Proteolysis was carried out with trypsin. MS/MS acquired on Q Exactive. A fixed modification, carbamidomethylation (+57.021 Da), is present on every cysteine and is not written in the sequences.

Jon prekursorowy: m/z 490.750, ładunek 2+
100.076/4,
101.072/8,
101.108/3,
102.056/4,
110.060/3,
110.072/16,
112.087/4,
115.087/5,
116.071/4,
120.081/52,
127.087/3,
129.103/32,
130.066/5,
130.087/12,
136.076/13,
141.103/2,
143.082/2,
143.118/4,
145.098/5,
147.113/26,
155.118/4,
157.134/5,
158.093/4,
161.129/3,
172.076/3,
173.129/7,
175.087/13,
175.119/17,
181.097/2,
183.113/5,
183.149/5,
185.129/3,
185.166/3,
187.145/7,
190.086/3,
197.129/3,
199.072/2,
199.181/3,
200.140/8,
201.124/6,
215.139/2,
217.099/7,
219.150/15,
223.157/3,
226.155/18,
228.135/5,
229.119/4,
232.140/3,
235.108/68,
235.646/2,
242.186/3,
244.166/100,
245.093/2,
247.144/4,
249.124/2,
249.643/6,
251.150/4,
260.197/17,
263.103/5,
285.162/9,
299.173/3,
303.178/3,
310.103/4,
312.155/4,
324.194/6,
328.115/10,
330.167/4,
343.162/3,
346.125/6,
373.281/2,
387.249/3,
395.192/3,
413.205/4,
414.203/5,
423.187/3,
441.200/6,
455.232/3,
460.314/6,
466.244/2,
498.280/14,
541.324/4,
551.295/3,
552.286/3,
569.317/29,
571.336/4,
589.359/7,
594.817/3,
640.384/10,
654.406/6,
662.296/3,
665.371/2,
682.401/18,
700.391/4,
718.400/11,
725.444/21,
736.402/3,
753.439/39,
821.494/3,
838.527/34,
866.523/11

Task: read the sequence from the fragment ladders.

With a charge of 2+, the precursor at m/z 490.750 amounts to 979.485 Da as a neutral molecule.

Reading from the C-terminal end, the y series starts at water plus a proton (19.018):
y1 147.113: +128.095 = K
y2 260.197: +113.084 = L/I
y3 373.281: +113.084 = L/I
y4 460.314: +87.033 = S
y5 589.359: +129.045 = E
y6 718.400: +129.041 = E
Subtract the last y ion from the whole peptide (MH+): 262.09 = a gap that may be D + F, or M + M (this step gives no order)

These steps get as far as {262.09}EESLLK, leaving the gaps open. L = Leu or Ile.

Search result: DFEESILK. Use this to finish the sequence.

DF weighs 262.095, for the gap of 262.09.
Whole peptide: calculated 979.486 Da, measured 979.485.

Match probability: 0.99
Peaks accounted for: imm K 101.108, imm E 102.056, imm F 120.081, y1-H2O+ 129.103, y1-NH3+ 130.087, y1+ 147.113, a2+ 235.108, y2-H2O+ 242.186, b2-H2O+ 245.093, y2+ 260.197, b2+ 263.103, internal ESI-H2O 312.155, internal EES-H2O 328.115, internal ESI 330.167, internal EES 346.125, y3+ 373.281, y4+ 460.314, y5+ 589.359, y6-H2O+ 700.391, y6+ 718.400